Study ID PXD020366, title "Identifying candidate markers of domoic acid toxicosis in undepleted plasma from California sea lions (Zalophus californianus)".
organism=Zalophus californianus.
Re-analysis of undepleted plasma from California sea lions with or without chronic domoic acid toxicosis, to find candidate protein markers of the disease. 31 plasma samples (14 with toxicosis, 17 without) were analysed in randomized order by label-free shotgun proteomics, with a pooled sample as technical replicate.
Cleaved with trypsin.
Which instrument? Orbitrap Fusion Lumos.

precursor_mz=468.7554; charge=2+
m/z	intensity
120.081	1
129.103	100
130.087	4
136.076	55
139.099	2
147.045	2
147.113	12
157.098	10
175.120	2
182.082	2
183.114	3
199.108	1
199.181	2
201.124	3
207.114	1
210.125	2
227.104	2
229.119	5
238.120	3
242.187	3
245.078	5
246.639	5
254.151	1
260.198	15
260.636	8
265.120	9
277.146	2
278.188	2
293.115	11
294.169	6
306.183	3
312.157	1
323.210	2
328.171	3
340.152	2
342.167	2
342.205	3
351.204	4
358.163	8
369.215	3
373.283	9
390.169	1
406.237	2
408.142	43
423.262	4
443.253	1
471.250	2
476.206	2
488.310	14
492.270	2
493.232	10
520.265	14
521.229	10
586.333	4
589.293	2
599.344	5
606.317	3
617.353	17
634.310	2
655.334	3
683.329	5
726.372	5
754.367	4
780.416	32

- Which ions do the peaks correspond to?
  a2+ 129.103, immonium Y 136.076, int(YED) 408.142, y6+ 780.416, y5+ 617.353, y2+ 260.198, y4+ 488.310, y1+ 147.113, int(YE) 293.115, b2+ 157.098, int(YEDL) 521.229, int(YE-CO) 265.120, y3+ 373.283, int(EDL) 358.163, int(DL) 229.119, y5-H2O+ 599.344, int(ED) 245.078, y1-NH3+ 130.087, int(DL-CO) 201.124, int(DLL) 342.205, y2-H2O+ 242.187, int(EDL-H2O) 340.152, int(EDLL) 471.250

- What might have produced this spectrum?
  GVYEDLLK
ID confidence: 0.99
Close rivals: none

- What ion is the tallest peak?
  The peak at m/z 129.103 comes from a2+, that is, the first 2 residues (GV), charge 1+, minus CO.

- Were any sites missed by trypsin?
  None were missed.